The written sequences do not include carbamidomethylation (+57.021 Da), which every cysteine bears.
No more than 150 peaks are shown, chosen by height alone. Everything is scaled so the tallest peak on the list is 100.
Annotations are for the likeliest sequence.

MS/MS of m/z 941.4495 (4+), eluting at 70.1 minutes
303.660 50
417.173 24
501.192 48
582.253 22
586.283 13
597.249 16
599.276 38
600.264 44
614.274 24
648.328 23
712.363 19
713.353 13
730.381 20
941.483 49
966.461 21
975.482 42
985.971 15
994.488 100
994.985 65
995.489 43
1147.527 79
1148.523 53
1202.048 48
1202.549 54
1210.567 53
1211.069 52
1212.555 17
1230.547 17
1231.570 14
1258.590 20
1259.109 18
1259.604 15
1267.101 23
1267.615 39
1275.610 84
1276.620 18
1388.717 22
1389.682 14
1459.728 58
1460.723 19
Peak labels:
- y6, 648.328
- y9 +NNV, 975.482
- y11 +GD, 1147.527
- y12 +K, 1275.610
- y13 +I, 1388.717
- y14 +A, 1459.728
- y20++, 994.488
- y21+++ +F, 712.363
- y24++ +GNN, 1210.567
- y25++ +I, 1267.101
- b5, 417.173
- b8 +TVL, 730.381
- b13, 1230.547
- y12-NH3, 1258.590
- y20-NH3++, 985.971
- y24-NH3++, 1202.048
- b6-NH3, 501.192
- b7-H2O, 599.276
- b7-NH3, 600.264
- b8-NH3, 713.353
- b13-H2O, 1212.555
- y20++ isotope, 994.985
- y20++ 2nd isotope, 995.489
- y11 isotope, 1148.523
- y24-NH3++ isotope, 1202.549
- y24++ isotope, 1211.069
- y12-NH3 isotope, 1259.604
- y12 isotope, 1276.620
- y14 isotope, 1460.723
Best candidate: GSSNATVLGDDNVIGNNFGSGNNVAIKGDNNVNSNSVK
Conf.: highly likely
Mods: none | Calculated monoisotopic mass: 3761.7841 Da | Bonds covered: 12 of 37 | Protein's organism: Streptococcus mutans | Neutral mass: 3761.769 Da | Order not fixed by the main ion series: G1-A5, T6-L8, G9-V13, G15-N17, G19-V24, G28-D29, N30-V32, N33-K38

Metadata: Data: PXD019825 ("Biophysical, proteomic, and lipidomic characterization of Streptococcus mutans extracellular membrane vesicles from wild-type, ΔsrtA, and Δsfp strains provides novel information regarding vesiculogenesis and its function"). This sample is of Streptococcus mutans serotype C origin. Sample conditions: material: cytoplasmic membrane; medium: Terleckyj defined medium; genotype: wild type. Digestion: trypsin. Source instrument: Q Exactive HF.